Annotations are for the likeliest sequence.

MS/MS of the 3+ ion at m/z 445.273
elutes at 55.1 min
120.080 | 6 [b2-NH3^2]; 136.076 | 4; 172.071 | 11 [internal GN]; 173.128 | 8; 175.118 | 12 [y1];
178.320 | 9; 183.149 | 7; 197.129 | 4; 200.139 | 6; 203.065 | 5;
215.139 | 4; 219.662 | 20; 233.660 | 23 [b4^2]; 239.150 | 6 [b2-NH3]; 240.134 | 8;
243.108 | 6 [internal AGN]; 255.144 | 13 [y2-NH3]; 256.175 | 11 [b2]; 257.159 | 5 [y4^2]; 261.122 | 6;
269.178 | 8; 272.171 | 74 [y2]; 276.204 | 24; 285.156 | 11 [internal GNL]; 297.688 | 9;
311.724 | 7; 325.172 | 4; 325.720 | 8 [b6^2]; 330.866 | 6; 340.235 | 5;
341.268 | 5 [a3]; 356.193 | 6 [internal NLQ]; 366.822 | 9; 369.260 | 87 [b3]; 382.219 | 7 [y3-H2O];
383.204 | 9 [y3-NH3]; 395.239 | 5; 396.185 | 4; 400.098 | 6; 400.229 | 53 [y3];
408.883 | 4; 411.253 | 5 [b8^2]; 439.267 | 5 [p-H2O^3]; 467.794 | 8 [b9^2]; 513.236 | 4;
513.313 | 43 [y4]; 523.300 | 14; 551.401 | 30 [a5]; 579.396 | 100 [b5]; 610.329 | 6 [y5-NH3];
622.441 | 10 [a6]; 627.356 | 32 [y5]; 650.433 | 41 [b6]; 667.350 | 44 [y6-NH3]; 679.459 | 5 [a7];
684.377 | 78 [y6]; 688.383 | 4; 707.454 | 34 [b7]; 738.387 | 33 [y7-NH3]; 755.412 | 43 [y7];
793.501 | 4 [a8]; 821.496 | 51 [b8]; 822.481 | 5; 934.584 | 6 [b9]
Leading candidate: VRIPLAGNLQPR
Conf.: 99%
Elemental formula: C59H104N20O15
Explained intensity: 82%
Bonds covered: 10 of 11
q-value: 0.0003

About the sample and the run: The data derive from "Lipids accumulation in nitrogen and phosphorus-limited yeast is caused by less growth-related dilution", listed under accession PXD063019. The study covers Yarrowia lipolytica and Rhodotorula toruloides. The sample: strain: IFO0880; material: cells; method: label-free data-dependent acquisition, Orbitrap Fusion Lumos. The sample was digested using trypsin. Fragmentation: HCD.